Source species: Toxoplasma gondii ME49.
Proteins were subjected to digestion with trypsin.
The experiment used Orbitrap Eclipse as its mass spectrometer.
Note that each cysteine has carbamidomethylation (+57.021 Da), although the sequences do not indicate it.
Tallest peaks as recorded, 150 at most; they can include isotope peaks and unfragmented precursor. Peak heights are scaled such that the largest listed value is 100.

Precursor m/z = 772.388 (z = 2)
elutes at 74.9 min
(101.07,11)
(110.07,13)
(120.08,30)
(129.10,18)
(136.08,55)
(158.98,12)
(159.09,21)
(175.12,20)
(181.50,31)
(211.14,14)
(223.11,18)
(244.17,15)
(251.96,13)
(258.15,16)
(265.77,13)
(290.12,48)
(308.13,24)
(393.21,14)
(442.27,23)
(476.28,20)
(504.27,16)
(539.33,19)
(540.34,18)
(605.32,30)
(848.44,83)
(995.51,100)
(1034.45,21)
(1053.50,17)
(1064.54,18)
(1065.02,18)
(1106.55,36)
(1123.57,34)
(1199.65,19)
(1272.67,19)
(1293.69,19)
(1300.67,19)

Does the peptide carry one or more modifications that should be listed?
No, nothing to report.

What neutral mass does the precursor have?
Take the m/z, subtract 1.00728, multiply what remains by 2, and you get 1542.761 Da.

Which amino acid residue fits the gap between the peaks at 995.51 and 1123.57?
The two peaks differ by 128.06; this matches glutamine (Q), residue mass 128.06.

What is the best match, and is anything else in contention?
YSGLQFGSVESLEK
ID confidence: 0.99

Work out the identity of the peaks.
[(995.51, "y9"), (848.44, "y8"), (136.08, "imm(Y)"), (290.12, "b3-H2O"), (1106.55, "y10-NH3"), (1123.57, "y10"), (605.32, "y5"), (120.08, "imm(F)"), (308.13, "b3"), (476.28, "y4"), (223.11, "a2"), (129.10, "y1-H2O"), (258.15, "y2-H2O"), (101.07, "imm(Q)")]

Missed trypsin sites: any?
No missed cleavages.

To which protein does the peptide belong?
AT hook motif-containing protein (TGME49_309250, S8ESA1), residues 2149 to 2162.

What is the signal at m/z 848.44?
You are looking at y8 at m/z 848.44, which corresponds to the last 8 residues (GSVESLEK), charge 1+.

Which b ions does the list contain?
b3.